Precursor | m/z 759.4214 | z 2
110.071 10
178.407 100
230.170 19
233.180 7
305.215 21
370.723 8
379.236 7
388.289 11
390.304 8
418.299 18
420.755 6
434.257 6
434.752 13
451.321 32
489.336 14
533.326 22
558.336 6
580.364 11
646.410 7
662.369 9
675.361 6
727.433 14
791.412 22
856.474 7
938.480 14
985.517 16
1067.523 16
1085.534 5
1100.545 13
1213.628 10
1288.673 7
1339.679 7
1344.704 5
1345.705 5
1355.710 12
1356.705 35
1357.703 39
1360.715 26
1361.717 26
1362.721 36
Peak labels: 451.321 is y1; 580.364 is y2; 727.433 is y3; 856.474 is y4; 985.517 is y5; 1100.545 is y6; 418.299 is b1; 533.326 is b2; 662.369 is b3; 791.412 is b4; 938.480 is b5; 1067.523 is b6; 390.304 is a1; 305.215 is intact tag
Possible peptides:
1) (tmtpro)-LDEEFEK(tmtpro) (prob. 0.99)
PTMs: a TMTpro tag on the N-terminus and a TMTpro tag on K7
Backbone bonds with an ion: 6 of 6
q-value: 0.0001
From protein: HMG box transcription factor BBX (BBX, Q8WY36)
Position in protein: 689-695
Precursor neutral mass: 1516.828 Da
Order not fixed by the main ion series: none

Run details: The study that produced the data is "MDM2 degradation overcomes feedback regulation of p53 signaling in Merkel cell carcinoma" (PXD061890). Origin (species): Homo sapiens. Protease: trypsin. Tandem mass spectra were obtained on Orbitrap Fusion Lumos by means of HCD fragmentation.